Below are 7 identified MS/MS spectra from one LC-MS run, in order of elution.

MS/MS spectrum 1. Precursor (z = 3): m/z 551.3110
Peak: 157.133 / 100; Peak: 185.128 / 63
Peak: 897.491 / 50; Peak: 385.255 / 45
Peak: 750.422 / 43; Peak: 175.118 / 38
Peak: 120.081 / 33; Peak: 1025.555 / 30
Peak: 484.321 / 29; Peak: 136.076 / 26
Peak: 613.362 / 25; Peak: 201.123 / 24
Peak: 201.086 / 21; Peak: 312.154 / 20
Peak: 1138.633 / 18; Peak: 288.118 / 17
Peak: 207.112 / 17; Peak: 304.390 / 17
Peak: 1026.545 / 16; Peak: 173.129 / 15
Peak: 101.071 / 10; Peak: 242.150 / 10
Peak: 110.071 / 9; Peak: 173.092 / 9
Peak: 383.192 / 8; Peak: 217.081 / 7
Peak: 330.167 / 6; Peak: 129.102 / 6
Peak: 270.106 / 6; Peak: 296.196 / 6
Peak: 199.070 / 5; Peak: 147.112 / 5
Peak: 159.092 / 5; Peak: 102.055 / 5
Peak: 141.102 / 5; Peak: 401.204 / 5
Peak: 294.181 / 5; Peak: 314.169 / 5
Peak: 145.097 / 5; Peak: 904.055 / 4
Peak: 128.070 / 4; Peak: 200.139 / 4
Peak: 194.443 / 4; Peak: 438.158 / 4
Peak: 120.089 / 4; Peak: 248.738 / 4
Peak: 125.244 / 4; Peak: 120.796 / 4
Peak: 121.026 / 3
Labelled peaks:
y1 +R: 175.12
y3 +PL: 385.26
y4 +V: 484.32
y5 +E: 613.36
y6 +H: 750.42
y7 +F: 897.49
y8 +Q: 1025.56
y9 +L: 1138.63
b2 +IA: 185.13
b3 +E: 314.17
b4 +S: 401.20
b4-H2O: 383.19
a2: 157.13
internal-AE-CO: 173.09
internal-SL-CO: 173.13
internal-ES-H2O: 199.07
internal-AE: 201.09
internal-SL: 201.12
internal-ES: 217.08
internal-LQ: 242.15
internal-AES-H2O: 270.11
internal-AES: 288.12
internal-ESL-H2O: 312.15
internal-ESL: 330.17
immonium Q: 101.07
immonium E: 102.06
immonium H: 110.07
immonium F: 120.08
Rank 1: IAESLLQFHEVPLR - 99%

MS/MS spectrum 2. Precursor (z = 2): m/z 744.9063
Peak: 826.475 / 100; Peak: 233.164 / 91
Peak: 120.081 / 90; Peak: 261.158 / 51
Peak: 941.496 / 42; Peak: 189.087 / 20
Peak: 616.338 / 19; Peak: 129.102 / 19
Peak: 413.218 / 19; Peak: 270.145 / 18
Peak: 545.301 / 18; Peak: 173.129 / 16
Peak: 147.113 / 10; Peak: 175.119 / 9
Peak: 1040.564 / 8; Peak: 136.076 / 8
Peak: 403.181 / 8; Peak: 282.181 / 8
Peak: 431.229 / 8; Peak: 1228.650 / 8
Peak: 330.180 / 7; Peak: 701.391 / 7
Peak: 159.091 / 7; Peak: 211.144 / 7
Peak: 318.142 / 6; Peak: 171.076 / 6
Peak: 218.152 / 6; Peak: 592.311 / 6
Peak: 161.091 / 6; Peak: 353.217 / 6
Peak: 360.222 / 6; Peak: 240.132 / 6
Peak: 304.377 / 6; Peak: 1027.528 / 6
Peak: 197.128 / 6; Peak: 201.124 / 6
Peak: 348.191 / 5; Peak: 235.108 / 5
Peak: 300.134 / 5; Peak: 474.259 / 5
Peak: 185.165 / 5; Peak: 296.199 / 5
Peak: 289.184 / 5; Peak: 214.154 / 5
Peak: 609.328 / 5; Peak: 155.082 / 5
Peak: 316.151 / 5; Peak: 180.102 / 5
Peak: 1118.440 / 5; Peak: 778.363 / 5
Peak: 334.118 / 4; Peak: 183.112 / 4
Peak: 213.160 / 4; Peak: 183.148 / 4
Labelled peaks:
y1 +K: 147.11
y2 +A: 218.15
y3 +A: 289.18
y4 +A: 360.22
y5 +N: 474.26
y6 +A: 545.30
y7 +A: 616.34
y9 +PL: 826.48
y10 +D: 941.50
y11 +V: 1040.56
y13 +ST: 1228.65
b2 +LF: 261.16
b3 +S: 348.19
y1-H2O: 129.10
y2-NH3: 201.12
b3-H2O: 330.18
b4-H2O: 431.23
a2: 233.16
internal-ST-CO: 161.09
internal-ST-H2O: 171.08
internal-PL-CO: 183.15
internal-ST: 189.09
internal-PL: 211.14
internal-FS: 235.11
internal-PLA: 282.18
internal-TVD: 316.15
internal-PLAA: 353.22
internal-STVD: 403.18
immonium F: 120.08
Rank 1: LFSTVDPLAANAAAK - 99%

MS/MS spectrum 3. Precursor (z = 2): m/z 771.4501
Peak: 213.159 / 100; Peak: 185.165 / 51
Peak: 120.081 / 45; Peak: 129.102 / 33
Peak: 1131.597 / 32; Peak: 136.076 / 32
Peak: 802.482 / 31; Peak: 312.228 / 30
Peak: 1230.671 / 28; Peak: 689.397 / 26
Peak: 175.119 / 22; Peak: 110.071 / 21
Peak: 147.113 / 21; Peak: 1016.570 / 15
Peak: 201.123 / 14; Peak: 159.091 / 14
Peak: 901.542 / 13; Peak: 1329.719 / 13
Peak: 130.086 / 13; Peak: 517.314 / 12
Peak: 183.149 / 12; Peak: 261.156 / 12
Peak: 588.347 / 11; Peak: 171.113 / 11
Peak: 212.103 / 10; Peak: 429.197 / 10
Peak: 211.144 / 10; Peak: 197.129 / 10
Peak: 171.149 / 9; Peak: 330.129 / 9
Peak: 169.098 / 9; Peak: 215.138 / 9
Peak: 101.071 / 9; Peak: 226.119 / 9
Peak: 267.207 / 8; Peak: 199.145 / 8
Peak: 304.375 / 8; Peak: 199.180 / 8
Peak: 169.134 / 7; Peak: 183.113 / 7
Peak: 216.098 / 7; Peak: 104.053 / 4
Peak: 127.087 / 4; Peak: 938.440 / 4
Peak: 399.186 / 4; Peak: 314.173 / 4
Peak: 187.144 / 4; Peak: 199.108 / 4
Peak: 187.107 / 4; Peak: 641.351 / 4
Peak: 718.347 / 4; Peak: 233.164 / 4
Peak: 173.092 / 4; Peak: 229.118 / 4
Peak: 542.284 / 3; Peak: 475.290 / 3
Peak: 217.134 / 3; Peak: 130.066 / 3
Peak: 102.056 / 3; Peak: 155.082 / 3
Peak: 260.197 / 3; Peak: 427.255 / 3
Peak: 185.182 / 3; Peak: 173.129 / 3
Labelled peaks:
y1 +R: 175.12
y5: 517.31
y6 +A: 588.35
y7 +T: 689.40
y8 +I: 802.48
y9 +V: 901.54
y10 +D: 1016.57
y11 +D: 1131.60
y12 +V: 1230.67
y13 +V: 1329.72
b2 +VL: 213.16
b3 +V: 312.23
b6 +VDD: 641.35
a2: 185.17
internal-TA-H2O: 155.08
internal-VV-CO: 171.15
internal-TA: 173.09
internal-IT-CO: 187.14
internal-IT-H2O: 197.13
internal-VV: 199.15
internal-IT: 215.14
internal-VVD: 314.17
internal-VDD: 330.13
internal-LVVD: 427.26
internal-VVDD: 429.20
Rank 1: VLVVDDVITAGTAIR - 99%

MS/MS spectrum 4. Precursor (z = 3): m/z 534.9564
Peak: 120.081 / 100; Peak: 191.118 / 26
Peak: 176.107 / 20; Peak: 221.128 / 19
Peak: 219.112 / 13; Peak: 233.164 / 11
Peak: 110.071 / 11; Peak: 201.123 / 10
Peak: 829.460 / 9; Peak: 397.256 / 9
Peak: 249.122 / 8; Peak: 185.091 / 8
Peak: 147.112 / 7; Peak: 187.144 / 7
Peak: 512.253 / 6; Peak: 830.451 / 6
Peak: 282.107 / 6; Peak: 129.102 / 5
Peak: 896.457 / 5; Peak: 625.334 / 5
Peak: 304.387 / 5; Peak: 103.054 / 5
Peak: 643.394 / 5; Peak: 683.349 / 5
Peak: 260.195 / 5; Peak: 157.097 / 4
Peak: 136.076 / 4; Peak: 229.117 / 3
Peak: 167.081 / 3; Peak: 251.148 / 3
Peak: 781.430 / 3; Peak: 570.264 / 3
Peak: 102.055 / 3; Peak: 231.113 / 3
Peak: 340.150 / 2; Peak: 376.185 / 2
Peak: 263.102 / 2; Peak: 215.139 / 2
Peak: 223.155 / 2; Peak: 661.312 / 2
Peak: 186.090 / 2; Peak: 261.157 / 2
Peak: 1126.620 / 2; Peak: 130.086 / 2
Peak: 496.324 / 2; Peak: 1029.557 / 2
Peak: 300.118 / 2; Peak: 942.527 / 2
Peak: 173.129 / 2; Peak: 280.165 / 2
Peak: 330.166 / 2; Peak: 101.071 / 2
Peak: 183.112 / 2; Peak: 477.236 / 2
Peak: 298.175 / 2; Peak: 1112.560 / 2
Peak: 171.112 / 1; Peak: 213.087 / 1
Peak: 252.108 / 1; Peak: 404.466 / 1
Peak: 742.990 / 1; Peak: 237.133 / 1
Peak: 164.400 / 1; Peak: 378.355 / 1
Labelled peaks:
y1 +K: 147.11
y2 +I: 260.20
y3 +H: 397.26
y4 +V: 496.32
y5 +F: 643.39
y7 +GE: 829.46
y8 +L: 942.53
y9 +S: 1029.56
y10 +P: 1126.62
b2 +FT: 249.12
b4 +LD: 477.24
b6 +PS: 661.31
y1-H2O: 129.10
y1-NH3: 130.09
b2-H2O: 231.11
a2: 221.13
internal-PS-CO: 157.10
internal-PS-H2O: 167.08
internal-LG: 171.11
internal-SL-CO: 173.13
internal-SL-H2O: 183.11
internal-PS: 185.09
internal-TL-CO: 187.14
internal-SL: 201.12
internal-DP: 213.09
internal-TL: 215.14
internal-HI-CO: 223.16
internal-LD: 229.12
internal-VH: 237.13
internal-HI: 251.15
internal-PSL-H2O: 280.17
internal-DPS-H2O: 282.11
internal-PSL: 298.18
internal-DPS: 300.12
internal-TLD: 330.17
internal-EFV: 376.19
immonium E: 102.06
immonium H: 110.07
immonium F: 120.08
Rank 1: FTLDPSLGEFVHIK - 99%

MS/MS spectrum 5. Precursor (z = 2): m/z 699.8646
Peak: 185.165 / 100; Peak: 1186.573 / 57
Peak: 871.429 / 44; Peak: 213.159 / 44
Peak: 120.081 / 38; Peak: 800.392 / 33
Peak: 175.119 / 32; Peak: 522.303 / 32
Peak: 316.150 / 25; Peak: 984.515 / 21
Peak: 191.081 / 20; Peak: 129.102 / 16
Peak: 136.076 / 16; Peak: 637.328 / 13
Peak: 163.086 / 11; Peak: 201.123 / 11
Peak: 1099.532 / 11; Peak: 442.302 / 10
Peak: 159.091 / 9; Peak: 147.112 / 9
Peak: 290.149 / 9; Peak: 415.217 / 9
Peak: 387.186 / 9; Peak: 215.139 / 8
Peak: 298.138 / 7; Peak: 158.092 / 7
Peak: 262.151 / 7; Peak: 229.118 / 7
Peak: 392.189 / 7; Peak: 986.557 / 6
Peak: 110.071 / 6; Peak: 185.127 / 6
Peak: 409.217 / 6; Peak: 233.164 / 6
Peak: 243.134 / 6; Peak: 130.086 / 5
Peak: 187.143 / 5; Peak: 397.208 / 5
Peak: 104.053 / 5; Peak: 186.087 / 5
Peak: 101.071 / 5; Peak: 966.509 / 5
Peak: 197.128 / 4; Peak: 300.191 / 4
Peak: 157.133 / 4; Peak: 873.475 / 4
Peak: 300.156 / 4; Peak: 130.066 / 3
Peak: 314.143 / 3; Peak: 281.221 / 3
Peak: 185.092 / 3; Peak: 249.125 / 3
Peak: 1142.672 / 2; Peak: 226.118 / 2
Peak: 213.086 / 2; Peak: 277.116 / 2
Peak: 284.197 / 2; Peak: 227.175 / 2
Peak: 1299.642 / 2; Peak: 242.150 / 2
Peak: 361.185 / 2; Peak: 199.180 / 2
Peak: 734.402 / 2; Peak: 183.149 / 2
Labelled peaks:
y1 +R: 175.12
y2 +S: 262.15
y3 +F: 409.22
y4 +L: 522.30
y5 +D: 637.33
y6 +Y: 800.39
y7 +A: 871.43
y8 +L: 984.52
y9 +D: 1099.53
y10 +S: 1186.57
b2 +VL: 213.16
b3 +S: 300.19
b4 +D: 415.22
y1-NH3: 158.09
y3-NH3: 392.19
y8-H2O: 966.51
b4-H2O: 397.21
a2: 185.17
internal-LA-CO: 157.13
internal-LA: 185.13
internal-LS: 201.12
internal-DL: 229.12
internal-LSD-H2O: 298.14
internal-DLA: 300.16
internal-LSD: 316.15
internal-SDLA: 387.19
immonium F: 120.08
immonium Y: 136.08
Rank 1: VLSDLAYDLFSR - 99%

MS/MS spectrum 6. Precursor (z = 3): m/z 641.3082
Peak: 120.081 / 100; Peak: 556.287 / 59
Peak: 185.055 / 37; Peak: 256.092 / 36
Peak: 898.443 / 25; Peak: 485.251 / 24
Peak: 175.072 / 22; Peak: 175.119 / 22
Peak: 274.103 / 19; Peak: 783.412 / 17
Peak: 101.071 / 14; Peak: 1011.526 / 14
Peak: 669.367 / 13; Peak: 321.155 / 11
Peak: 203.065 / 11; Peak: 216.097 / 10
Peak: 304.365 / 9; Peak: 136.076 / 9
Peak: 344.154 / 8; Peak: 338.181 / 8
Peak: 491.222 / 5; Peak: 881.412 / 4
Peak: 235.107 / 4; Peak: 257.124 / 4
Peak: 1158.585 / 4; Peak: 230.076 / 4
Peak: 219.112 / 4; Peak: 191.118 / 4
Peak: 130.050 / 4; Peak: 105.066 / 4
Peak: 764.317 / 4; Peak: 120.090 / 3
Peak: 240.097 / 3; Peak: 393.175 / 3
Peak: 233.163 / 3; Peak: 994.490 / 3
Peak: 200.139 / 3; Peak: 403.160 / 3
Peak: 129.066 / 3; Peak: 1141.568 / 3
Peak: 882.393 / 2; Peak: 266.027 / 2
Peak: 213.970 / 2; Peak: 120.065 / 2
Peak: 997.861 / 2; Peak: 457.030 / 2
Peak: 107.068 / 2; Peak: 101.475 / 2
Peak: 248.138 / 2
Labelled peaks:
y1 +R: 175.12
y2 +Y: 338.18
y3 +F: 485.25
y4 +A: 556.29
y5 +L: 669.37
y6 +N: 783.41
y7 +D: 898.44
y8 +L: 1011.53
y9 +F: 1158.59
b2 +DS: 203.07
b3 +A: 274.10
b7: 764.32
y2-NH3: 321.16
y7-NH3: 881.41
y8-NH3: 994.49
y9-NH3: 1141.57
b2-H2O: 185.06
b3-H2O: 256.09
b4-H2O: 403.16
a2: 175.07
internal-AF-CO: 191.12
internal-SQ: 216.10
internal-AF: 219.11
internal-DN: 230.08
internal-FS: 235.11
internal-QQ: 257.12
internal-SQQ: 344.15
internal-SAFS: 393.18
internal-FSQQ: 491.22
immonium Q: 101.07
immonium F: 120.08
immonium Y: 136.08
Rank 1: DSAFSQQFLDNLAFYR - 99%

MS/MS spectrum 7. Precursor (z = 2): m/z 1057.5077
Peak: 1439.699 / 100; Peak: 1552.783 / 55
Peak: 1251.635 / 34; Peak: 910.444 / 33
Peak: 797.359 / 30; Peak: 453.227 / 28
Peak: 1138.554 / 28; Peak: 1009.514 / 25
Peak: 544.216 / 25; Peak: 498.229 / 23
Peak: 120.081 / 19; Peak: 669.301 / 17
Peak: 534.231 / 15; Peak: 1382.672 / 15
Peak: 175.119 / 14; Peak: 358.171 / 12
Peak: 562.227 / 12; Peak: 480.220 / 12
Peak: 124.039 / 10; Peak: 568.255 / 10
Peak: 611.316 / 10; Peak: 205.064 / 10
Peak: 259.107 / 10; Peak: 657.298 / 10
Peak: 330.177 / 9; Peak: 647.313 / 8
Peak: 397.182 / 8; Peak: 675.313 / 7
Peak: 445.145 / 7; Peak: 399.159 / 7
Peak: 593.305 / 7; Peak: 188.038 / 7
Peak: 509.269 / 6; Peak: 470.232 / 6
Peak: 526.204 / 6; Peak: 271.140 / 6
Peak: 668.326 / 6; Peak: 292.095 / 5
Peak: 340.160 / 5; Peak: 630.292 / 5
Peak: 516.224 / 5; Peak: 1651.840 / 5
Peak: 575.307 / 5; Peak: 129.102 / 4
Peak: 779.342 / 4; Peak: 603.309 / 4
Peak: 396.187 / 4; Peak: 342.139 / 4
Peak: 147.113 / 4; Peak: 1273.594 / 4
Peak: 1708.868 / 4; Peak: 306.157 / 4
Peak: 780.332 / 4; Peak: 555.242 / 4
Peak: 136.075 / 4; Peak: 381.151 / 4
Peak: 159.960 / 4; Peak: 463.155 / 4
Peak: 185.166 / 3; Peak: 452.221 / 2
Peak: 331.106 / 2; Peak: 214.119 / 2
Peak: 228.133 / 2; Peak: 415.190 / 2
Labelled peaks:
y1 +R: 175.12
y2 +M: 306.16
y3 +F: 453.23
y4 +D: 568.26
y5 +T: 669.30
y6 +Q: 797.36
y7 +I: 910.44
y8 +V: 1009.51
y9 +E: 1138.55
y10 +L: 1251.64
y11 +M: 1382.67
y12 +G: 1439.70
y13 +I: 1552.78
y14 +V: 1651.84
y15 +G: 1708.87
b2 +GM[+15.9949]: 205.06
b3 +S: 292.10
b6 +GGG: 463.16
b7 +V: 562.23
b8 +I: 675.31
y6-H2O: 779.34
y6-NH3: 780.33
b4-H2O: 331.11
b5-CH4SO: 342.14
b6-CH4SO: 399.16
b6-H2O: 445.15
b7-CH4SO: 498.23
b7-H2O: 544.22
b8-CH4SO: 611.32
b8-H2O: 657.30
a7: 534.23
a8: 647.31
internal-GGV: 214.12
internal-GGGV: 271.14
immonium F: 120.08
Rank 1: GM[+15.9949]SGGGVIGMLEVIQTDFMR - 99%

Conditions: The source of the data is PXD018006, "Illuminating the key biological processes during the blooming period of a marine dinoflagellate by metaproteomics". Source species: Prorocentrum donghaiense. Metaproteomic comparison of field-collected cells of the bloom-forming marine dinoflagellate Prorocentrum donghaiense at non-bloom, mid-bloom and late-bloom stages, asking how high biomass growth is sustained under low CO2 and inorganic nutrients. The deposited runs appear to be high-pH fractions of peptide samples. Sample conditions: material: cells (field phytoplankton); setting: coastal sea, dinoflagellate bloom area; extract: tryptic peptides, high-pH reversed-phase fraction. The proteins were cleaved with trypsin. Run on Q Exactive HF, fragmented with HCD.